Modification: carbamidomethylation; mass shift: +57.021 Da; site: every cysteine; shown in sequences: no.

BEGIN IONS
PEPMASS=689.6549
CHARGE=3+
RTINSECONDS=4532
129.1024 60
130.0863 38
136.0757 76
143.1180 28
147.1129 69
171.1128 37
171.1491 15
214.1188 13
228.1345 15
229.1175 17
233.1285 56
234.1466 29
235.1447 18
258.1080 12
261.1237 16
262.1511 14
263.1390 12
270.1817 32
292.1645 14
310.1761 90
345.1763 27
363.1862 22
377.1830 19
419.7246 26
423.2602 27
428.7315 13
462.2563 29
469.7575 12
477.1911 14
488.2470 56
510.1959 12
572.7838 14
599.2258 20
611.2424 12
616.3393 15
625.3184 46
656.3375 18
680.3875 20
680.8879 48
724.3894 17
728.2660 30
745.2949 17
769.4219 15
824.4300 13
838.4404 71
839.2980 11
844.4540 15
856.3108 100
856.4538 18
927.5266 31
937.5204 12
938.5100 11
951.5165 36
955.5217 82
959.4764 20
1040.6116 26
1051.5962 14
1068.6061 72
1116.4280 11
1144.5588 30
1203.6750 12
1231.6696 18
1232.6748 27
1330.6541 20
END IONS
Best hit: NMTHDEQPYLNVYVESK
Match confidence: high, 99%
Explained intensity: 41%
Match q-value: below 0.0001
Protein: Prophage protein (HCBAA847_1873, A0AAI8MP07)
Species: Helicobacter cinaedi
Precursor neutral mass: 2065.943 Da
Annotation:
mz,ion
147.11,y1
234.15,y2
363.19,y3
462.26,y4
625.32,y5
724.39,y6
838.44,y7
419.72,y7^2
951.52,y8
599.23,b5
728.27,b6
856.31,b7
477.19,b8^2
1116.43,b9
129.10,y1-H2O
130.09,y1-NH3
345.18,y3-H2O
839.30,b7-NH3
377.18,internal-NVY
510.20,internal-HDEQ
136.08,imm. Y
Another precursor seems to contribute: AVVVEQLSVNADEVKPESR/3 at m/z 690.37, with b2 171.11, y2 262.15, b3 270.18, y4 488.25, y5 616.34, y7 844.45, y8 959.48, y10 1144.56, y12 1330.65

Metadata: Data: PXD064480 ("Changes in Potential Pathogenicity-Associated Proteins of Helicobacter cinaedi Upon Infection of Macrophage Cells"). Organism(s): Helicobacter cinaedi CCUG 18818 = ATCC BAA-847. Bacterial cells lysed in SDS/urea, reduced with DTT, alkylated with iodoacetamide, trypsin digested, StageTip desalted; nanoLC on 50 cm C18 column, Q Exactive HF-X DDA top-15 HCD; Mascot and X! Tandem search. The sample: strain: ATCC BAA-847. Peptides were generated by digestion with trypsin.